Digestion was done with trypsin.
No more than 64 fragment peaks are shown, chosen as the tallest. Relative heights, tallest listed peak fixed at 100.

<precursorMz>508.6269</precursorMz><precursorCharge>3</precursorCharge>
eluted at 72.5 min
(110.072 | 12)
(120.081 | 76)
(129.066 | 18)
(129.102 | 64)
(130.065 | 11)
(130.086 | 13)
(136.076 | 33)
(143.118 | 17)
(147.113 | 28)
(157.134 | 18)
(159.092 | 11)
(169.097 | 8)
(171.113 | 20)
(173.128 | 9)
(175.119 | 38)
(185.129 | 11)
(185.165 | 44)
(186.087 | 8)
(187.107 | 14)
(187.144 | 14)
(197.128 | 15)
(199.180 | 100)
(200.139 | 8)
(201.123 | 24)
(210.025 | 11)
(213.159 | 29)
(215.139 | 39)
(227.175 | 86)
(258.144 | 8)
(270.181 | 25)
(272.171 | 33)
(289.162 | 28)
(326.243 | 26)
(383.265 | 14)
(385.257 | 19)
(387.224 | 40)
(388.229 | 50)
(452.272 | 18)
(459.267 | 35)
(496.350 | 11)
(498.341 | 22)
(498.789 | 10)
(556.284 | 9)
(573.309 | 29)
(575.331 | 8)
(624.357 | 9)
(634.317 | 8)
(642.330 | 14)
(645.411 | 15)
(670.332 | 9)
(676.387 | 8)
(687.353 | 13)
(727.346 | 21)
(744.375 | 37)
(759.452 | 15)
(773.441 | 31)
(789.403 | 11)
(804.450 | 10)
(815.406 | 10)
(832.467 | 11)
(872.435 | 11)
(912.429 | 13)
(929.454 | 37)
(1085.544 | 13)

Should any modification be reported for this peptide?
Modifications to report: none.

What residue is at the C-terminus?
That is arginine (R).

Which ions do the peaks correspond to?
175.12 -> y1, 289.16 -> y2, 388.23 -> y3, 459.27 -> y4, 573.31 -> y5, 687.35 -> y6, 744.38 -> y7, 815.41 -> y8, 872.44 -> y9, 929.45 -> y10, 1085.54 -> y12, 227.18 -> b2, 326.24 -> b3, 496.35 -> b5, 556.28 -> y5-NH3, 670.33 -> y6-NH3, 727.35 -> y7-NH3, 912.43 -> y10-NH3, 199.18 -> a2, 186.09 -> int. GGA, 270.18 -> int. VIG, 383.27 -> int. IVIG

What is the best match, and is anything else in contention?
IIVIGVGGAGNNAVNR
Conf.: 90%
Other possibilities: ILVIGVGGAGNNAVNR, probability 5%

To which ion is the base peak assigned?
Peak at m/z 199.180, assigned a2: the first 2 residues (II), charge 1+, minus CO.

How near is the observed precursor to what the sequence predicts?
The calculated m/z is 508.6266, so the error is +0.6 ppm.